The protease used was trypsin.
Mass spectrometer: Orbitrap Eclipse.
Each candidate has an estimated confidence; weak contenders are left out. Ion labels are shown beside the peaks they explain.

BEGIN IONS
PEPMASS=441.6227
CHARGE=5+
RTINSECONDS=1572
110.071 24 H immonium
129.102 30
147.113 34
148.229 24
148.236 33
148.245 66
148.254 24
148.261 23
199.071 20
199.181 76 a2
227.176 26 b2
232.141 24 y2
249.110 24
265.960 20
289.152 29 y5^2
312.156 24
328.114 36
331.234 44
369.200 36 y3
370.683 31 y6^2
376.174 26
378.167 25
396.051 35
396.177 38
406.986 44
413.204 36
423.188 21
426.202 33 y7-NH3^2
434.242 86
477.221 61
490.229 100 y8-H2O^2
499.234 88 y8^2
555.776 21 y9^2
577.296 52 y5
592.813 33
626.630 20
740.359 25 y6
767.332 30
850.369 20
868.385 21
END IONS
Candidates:
#1 LLTGIHNEDTIEQYHAHGR (highly likely)
Chemical formula: C95H146N30O31; Theoretical neutral mass: 2203.0770 Da; Precursor error: +0.0 ppm; Matched intensity: 39%; Backbone bonds with an ion: 7 of 18; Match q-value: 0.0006; Observed mass: 2203.077 Da